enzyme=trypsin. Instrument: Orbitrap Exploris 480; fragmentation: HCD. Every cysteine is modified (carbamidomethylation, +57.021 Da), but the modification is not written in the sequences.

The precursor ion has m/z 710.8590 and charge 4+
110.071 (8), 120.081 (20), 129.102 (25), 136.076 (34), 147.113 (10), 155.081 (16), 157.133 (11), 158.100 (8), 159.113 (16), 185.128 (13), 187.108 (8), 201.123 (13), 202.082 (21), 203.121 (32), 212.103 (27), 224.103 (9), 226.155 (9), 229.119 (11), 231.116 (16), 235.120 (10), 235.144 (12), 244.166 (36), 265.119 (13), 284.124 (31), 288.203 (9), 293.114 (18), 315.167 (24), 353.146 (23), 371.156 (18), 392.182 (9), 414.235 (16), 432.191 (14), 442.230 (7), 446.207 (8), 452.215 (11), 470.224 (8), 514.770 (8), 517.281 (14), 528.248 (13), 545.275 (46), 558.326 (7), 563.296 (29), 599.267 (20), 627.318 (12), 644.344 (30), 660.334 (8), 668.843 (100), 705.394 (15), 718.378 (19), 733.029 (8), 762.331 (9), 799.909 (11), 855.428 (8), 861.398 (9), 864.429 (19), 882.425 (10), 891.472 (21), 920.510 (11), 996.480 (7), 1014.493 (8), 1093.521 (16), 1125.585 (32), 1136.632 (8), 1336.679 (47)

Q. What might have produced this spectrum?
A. MVSNIVPGESVEYVPNPHWFGEKPK
Chance of being right: 0.99

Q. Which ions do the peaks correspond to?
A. y1 = 147.11; y2 = 244.17; y5 = 558.33; y6 = 705.39; y7 = 891.47; y8²⁺ = 514.77; y9 = 1125.59; y9²⁺ = 563.30; y11 = 1336.68; y11²⁺ = 668.84; y12²⁺ = 718.38; y13²⁺ = 799.91; y14²⁺ = 864.43; y19³⁺ = 733.03; b2 = 231.12; b4 = 432.19; b5 = 545.28; b6 = 644.34; b10 = 1014.49; y1-H2O = 129.10; y2-H2O = 226.16; y11-NH3²⁺ = 660.33; y14-H2O²⁺ = 855.43; b5-NH3 = 528.25; b6-NH3 = 627.32; b10-H2O = 996.48; a2 = 203.12; a5 = 517.28; int PG = 155.08; int VS-CO = 159.11; int VS = 187.11; int VE-CO = 201.12; int SN = 202.08; int PN = 212.10; int VE = 229.12; int PH = 235.12; int EY-CO = 265.12; int PGE = 284.12; int EY = 293.11; int SNI = 315.17; int PGES = 371.16; int VEY = 392.18; int VSNI = 414.24; int PGESV = 470.22; int PGESVE = 599.27; imm(H) = 110.07; imm(F) = 120.08; imm(Y) = 136.08

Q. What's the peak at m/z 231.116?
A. The peak at m/z 231.116 belongs to b2, i.e. the first 2 residues (MV), charge 1+.

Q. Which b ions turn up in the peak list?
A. b2, b4, b5, b6 and b10.

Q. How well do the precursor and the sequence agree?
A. Calc. m/z 710.8574, error +2.3 ppm.

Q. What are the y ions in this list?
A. y1, y2, y5, y6, y7, y8, y9, y11, y12, y13, y14 and y19.